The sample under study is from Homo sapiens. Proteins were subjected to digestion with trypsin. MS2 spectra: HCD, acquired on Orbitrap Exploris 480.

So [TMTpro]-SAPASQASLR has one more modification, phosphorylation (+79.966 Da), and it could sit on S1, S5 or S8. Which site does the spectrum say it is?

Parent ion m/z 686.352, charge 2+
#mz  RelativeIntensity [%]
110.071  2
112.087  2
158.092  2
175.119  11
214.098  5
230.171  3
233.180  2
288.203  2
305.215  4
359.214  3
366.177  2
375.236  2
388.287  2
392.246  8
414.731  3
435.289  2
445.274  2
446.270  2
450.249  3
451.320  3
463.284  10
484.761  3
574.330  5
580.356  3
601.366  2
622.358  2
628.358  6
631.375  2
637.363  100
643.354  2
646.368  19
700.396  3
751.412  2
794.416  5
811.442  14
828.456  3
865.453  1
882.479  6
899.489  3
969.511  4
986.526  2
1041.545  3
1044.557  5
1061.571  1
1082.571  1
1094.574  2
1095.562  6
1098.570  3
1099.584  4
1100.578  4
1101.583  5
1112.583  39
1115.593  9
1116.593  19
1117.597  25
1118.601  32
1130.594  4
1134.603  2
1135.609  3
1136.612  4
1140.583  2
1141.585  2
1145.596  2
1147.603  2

y_3 at 375.236, y_4 at 446.270 and y_5 at 574.330 will fit S5 but will not fit S8. The fragment evidence, b_1 at 392.246, b_2 at 463.284 and b_4 at 631.375, agrees with S5 but not with S1. S5 is the modified position, so the peptide reads [TMTpro]-SAPAS[Phospho]QASLR.

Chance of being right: 99%
Assignments: immonium R-NH3 (112.09); y_1-NH3 (158.09); y_1 (175.12); y_2 (288.20); intact tag (305.22); y_3 (375.24); b_1 (392.25); a_2 (435.29); b_2-H2O (445.27); y_4 (446.27); b_2 (463.28); y_5 (574.33); b_4 (631.38); parent-H3PO4++ (637.36); y_6-H3PO4 (643.35); b_5-H3PO4 (700.40); y_8-H3PO4 (811.44); b_6-H3PO4 (828.46); y_9-H3PO4 (882.48); b_7-H3PO4 (899.49); b_8-H3PO4 (986.53)